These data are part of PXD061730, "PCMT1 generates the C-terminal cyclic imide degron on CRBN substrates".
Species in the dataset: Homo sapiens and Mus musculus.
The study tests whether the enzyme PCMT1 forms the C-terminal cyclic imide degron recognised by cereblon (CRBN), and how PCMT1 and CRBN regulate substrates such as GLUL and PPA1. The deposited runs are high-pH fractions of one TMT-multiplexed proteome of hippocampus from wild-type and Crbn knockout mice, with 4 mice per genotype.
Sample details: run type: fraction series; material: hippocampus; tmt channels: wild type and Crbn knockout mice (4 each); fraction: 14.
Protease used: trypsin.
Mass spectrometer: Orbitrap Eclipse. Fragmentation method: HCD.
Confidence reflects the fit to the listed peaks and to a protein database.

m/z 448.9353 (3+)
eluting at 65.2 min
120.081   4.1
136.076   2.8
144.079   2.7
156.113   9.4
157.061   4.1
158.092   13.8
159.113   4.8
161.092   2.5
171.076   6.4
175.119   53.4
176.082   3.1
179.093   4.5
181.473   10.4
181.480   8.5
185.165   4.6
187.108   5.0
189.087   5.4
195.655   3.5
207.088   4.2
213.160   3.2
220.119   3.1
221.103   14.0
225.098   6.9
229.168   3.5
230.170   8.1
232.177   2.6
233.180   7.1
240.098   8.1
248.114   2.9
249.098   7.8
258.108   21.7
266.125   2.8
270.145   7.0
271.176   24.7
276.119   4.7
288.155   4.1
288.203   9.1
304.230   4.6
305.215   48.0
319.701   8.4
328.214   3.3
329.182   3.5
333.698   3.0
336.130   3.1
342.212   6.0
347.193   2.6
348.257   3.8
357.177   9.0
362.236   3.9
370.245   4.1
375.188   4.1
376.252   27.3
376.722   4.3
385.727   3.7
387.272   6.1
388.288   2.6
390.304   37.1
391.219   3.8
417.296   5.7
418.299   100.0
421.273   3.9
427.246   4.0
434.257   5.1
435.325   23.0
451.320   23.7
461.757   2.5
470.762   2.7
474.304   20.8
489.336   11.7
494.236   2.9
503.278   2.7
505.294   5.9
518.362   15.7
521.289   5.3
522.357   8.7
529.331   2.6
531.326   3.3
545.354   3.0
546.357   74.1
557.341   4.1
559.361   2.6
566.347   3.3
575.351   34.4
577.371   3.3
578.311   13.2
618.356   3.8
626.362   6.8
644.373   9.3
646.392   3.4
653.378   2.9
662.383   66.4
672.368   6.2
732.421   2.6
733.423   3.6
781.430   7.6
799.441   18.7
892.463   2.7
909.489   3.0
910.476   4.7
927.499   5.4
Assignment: [+304.2071]-LQHSTSVLR [0.99]
Modified residues: a TMTpro tag on the N-terminus
Molecular formula: C52[13C]7H102N16[15N]2O17
Calculated monoisotopic mass: 1343.7846 Da
Precursor error: -0.4 ppm
Cleavages seen: 8 of 8
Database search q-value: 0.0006
Protein: IQ motif and SEC7 domain-containing protein 1 (Iqsec1, Q8R0S2)
Position in protein: 83-91
Organism: Mus musculus
Order taken from the database: none
Interpreted peaks:
- 175.119: y1
- 288.203: y2
- 387.272: y3
- 474.304: y4
- 575.351: y5
- 662.383: y6
- 799.441: y7
- 927.499: y8
- 418.299: b1
- 546.357: b2
- 342.212: b3^2+
- 385.727: b4^2+
- 158.092: y1-NH3
- 271.176: y2-NH3
- 370.245: y3-NH3
- 557.341: y5-H2O
- 644.373: y6-H2O
- 781.430: y7-H2O
- 391.219: y7-H2O^2+
- 909.489: y8-H2O
- 910.476: y8-NH3
- 529.331: b2-NH3
- 333.698: b3-NH3^2+
- 376.722: b4-H2O^2+
- 427.246: b5-H2O^2+
- 470.762: b6-H2O^2+
- 390.304: a1
- 518.362: a2
- 159.113: SV-CO internal
- 161.092: ST-CO internal
- 171.076: ST-H2O internal
- 185.165: VL-CO internal
- 187.108: SV internal
- 189.087: ST internal
- 207.088: HS-H2O internal
- 213.160: VL internal
- 225.098: HS internal
- 258.108: STS-H2O internal
- 266.125: QH internal
- 270.145: TSV-H2O internal
- 276.119: STS internal
- 288.155: TSV internal
- 375.188: STSV internal
- 305.215: tag ion